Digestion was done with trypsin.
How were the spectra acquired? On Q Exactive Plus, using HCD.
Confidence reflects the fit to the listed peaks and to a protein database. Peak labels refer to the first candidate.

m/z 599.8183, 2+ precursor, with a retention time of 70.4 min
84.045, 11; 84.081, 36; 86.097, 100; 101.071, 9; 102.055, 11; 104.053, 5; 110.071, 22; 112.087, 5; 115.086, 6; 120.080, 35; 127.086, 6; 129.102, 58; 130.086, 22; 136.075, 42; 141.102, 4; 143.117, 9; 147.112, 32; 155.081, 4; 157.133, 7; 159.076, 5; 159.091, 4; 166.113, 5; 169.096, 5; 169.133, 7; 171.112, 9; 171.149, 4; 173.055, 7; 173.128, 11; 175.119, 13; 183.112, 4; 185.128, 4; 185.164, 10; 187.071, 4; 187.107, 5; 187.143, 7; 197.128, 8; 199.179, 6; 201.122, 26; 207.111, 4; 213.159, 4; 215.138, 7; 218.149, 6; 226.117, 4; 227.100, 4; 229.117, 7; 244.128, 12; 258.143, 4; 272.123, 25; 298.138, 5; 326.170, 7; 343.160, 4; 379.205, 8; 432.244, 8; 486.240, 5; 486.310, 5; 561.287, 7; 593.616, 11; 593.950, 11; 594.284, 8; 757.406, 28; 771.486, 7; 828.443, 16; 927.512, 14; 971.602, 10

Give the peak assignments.
147.112 (y1 +K); 432.244 (y4 +LGD); 561.287 (y5 +E); 757.406 (y7 +PV); 379.205 (y7++); 828.443 (y8 +A); 927.512 (y9 +V); 173.055 (b2 +N(+0.98)G); 272.123 (b3 +V); 129.102 (y1-H2O); 130.086 (y1-NH3); 244.128 (a3); 326.170 (internal PVE); 84.045 (immonium E-H2O); 84.081 (immonium K-NH3); 86.097 (immonium L/I); 102.055 (immonium E)

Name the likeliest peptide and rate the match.
N(+0.98)GVVAPVELGDK
Match probability: 98%

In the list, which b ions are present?
b2 and b3.

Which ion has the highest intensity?
Peak at m/z 86.097, assigned immonium L/I: the immonium ion of leucine or isoleucine.